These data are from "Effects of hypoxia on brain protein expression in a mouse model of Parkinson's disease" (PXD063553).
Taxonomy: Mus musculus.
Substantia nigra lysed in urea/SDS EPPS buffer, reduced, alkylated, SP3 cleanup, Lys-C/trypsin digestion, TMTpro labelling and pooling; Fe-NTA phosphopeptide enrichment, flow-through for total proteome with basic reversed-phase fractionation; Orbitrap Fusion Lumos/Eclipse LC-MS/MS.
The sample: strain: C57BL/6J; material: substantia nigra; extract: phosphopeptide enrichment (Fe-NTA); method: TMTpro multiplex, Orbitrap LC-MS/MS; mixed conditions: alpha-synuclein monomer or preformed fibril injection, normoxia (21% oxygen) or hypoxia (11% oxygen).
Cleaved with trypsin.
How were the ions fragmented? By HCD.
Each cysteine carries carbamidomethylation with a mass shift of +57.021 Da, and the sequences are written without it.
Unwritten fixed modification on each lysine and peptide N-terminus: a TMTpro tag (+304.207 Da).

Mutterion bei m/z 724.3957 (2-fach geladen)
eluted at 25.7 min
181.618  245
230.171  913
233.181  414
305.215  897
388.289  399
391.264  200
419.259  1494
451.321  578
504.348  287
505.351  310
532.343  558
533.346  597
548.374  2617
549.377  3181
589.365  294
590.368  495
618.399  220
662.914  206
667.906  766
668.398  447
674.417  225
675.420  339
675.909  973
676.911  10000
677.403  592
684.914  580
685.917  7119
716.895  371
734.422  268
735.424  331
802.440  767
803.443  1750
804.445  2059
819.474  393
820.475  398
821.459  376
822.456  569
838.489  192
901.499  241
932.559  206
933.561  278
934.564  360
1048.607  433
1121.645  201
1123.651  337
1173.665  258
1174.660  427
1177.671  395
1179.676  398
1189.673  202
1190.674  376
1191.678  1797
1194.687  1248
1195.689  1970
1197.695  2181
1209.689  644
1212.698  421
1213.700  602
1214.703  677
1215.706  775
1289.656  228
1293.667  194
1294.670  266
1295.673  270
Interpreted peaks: 451.321 [y1+ +K], 548.374 [y2+ +P], 419.259 [b1+ +N], 532.343 [b2+ +L], 589.365 [b3+ +G], 674.417 [y4-H3PO4+], 802.440 [b6-H3PO4+], 391.264 [a1+], 504.348 [a2+], 305.215 [intact tag]
Peptide call: NLGSGS[Phospho]PK
Probability: 0.60
Lower-ranked matches: NLGS[Phospho]GSPK [0.20]; none of these [0.20]
Too few site-determining ions to place the modification firmly.
Precursor neutral mass: 1446.777 Da